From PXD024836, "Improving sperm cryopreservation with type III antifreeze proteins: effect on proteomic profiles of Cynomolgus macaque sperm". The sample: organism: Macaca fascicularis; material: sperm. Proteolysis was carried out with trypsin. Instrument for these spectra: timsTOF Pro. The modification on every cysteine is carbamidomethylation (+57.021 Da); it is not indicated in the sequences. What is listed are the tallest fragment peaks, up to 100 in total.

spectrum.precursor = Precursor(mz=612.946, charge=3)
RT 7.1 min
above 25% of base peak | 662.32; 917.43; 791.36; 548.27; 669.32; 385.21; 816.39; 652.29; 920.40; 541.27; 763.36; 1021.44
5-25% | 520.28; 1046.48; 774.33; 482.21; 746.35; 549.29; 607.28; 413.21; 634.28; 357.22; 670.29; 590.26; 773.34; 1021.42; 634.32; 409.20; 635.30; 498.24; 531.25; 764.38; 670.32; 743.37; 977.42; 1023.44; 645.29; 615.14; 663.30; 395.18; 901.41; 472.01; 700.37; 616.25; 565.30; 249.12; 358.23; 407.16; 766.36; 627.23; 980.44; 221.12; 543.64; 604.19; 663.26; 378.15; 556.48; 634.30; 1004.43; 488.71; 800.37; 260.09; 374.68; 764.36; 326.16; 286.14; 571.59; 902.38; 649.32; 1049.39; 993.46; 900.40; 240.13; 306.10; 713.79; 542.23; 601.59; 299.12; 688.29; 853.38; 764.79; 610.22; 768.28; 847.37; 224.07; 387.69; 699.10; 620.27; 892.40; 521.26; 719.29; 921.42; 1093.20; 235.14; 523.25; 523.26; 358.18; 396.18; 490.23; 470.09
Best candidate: REVYNEETFQQEHK
P(correct): 99%
Modified residues: none
Share of listed intensity explained: 58%
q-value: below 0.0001
Observed mass: 1835.816 Da
Order not shown by the fragments: R1-V3, E12-K14
Matched peaks: 249.12 [internal TF], 326.16 [y5-H2O^2], 357.22 [a3], 385.21 [b3], 396.18 [b6^2], 413.21 [y3], 520.28 [a4], 523.26 [y4-H2O], 531.25 [b4-NH3], 541.27 [y4], 548.27 [b4], 607.28 [p-NH3^3], 645.29 [y10^2], 652.29 [y5-NH3], 662.32 [b5], 669.32 [y5], 763.36 [a6], 773.34 [b6-H2O], 774.33 [b6-NH3], 791.36 [b6], 816.39 [y6], 892.40 [a7], 900.40 [y7-NH3], 902.38 [b7-H2O], 917.43 [y7], 920.40 [b7], 993.46 [a8], 1004.43 [b8-NH3], 1021.44 [b8], 1046.48 [y8]